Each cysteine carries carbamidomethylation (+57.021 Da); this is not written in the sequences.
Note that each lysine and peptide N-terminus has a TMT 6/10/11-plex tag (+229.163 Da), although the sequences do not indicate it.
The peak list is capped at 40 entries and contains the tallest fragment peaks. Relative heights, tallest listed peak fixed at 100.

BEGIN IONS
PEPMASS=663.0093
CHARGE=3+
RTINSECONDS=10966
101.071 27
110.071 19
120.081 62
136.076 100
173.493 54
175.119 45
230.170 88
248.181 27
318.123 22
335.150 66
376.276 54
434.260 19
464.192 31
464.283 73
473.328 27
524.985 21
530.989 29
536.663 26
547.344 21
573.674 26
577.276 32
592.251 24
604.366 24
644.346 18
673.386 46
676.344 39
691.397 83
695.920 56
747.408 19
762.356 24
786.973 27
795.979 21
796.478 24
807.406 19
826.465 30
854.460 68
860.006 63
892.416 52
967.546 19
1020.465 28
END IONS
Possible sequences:
#1 FGIGSYLQSEVIECR (confident)
Precursor error: -1.1 ppm; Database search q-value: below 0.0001; Observed mass: 1986.006 Da
Fragment assignments: [(136.076, "imm. Y"), (230.170, "whole tag"), (691.397, "b5"), (854.460, "b6"), (335.150, "y2"), (120.081, "imm. F"), (892.416, "y7"), (673.386, "b5-H2O"), (175.119, "y1"), (676.344, "y5"), (577.276, "y4"), (464.192, "y3"), (826.465, "a6"), (101.071, "imm. Q"), (604.366, "b4"), (318.123, "y2-NH3"), (547.344, "b3"), (967.546, "b7"), (434.260, "b2")]

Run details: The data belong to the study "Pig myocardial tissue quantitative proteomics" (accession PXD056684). The sample under study is from Sus scrofa domesticus. Sample details: strain: Large White; material: myocardial tissue. The peptides come from proteins digested with trypsin. For these measurements the instrument was Orbitrap Fusion and fragmentation was done by HCD.